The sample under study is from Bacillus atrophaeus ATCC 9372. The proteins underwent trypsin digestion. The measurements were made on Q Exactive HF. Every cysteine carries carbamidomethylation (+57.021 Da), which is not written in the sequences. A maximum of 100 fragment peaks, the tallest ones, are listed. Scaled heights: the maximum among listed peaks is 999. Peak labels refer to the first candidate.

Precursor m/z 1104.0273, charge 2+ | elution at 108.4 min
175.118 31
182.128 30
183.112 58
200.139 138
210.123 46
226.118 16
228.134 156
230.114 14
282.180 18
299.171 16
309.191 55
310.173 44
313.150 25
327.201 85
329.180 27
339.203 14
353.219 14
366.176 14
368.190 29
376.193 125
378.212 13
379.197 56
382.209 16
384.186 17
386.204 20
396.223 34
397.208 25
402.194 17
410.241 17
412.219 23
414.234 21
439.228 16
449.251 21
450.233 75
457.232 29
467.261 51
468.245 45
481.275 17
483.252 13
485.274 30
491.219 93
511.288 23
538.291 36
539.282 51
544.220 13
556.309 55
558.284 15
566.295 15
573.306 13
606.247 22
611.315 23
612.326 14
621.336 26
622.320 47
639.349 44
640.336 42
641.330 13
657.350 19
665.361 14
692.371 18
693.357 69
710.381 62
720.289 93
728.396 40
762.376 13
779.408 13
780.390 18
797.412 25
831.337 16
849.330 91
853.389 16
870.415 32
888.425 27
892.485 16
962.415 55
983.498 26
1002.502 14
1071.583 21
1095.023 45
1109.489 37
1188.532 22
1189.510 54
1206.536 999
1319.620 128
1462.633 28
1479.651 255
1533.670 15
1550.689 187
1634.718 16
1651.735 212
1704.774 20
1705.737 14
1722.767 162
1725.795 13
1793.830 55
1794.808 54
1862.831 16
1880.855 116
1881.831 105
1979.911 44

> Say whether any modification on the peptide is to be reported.
The answer is no.

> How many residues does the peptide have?
20 residues.

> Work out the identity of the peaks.
y1 175.118, y3 376.193, y4 491.219, y5 606.247, y6 720.289, y7 849.330, y8 962.415, y9 1109.489, y10 1206.536, y11 1319.620, y12 1479.651, y13 1550.689, y14 1651.735, y15 1722.767, y17 1880.855, y18 1979.911, b2 228.134, b3 327.201, b4 414.234, b5 485.274, b6 556.309, b7 657.350, b8 728.396, b9 888.425, y10-H2O 1188.532, y10-NH3 1189.510, y12-NH3 1462.633, y13-NH3 1533.670, y14-NH3 1634.718, y15-H2O 1704.774, y15-NH3 1705.737, y17-H2O 1862.831, b2-H2O 210.123, b3-H2O 309.191, b3-NH3 310.173, b4-H2O 396.223, b4-NH3 397.208, b5-H2O 467.261, b5-NH3 468.245, b6-H2O 538.291, b6-NH3 539.282, b7-H2O 639.349, b8-H2O 710.381, b9-H2O 870.415, b10-H2O 983.498, a2 200.139, prec-H2O^2 1095.023, internal SAA 230.114, internal VSAA 329.180

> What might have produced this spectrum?
QVVSAATACIPFLENDDSNR
Conf.: almost certain

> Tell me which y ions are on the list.
y1, y3, y4, y5, y6, y7, y8, y9, y10, y11, y12, y13, y14, y15, y17 and y18.